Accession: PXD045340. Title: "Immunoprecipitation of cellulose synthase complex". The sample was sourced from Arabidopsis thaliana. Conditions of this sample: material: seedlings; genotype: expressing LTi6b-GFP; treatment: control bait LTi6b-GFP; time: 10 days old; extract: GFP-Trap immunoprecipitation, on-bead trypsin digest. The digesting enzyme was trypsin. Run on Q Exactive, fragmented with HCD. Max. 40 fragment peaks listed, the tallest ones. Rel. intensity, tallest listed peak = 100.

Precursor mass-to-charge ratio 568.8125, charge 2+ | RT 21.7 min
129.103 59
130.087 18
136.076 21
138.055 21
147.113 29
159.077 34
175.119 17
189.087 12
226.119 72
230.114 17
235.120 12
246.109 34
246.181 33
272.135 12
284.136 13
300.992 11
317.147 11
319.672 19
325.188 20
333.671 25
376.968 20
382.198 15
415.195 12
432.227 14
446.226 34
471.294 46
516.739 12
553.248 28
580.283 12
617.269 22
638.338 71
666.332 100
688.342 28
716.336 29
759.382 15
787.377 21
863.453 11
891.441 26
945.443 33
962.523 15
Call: RDSHGIPQVK (very strong)
Mods: none; Calculated monoisotopic mass: 1135.6098 Da; Precursor mass error: +0.6 ppm; Cleavages seen: 6 of 9; Measured neutral mass: 1135.610 Da
Peaks accounted for: 129.103 y1-H2O; 130.087 y1-NH3; 147.113 y1; 246.181 y2; 272.135 b2; 325.188 internal PQV; 333.671 b6²⁺; 382.198 b7²⁺; 446.226 b8²⁺; 471.294 y4; 553.248 b5; 638.338 a6; 666.332 b6; 863.453 a8; 891.441 b8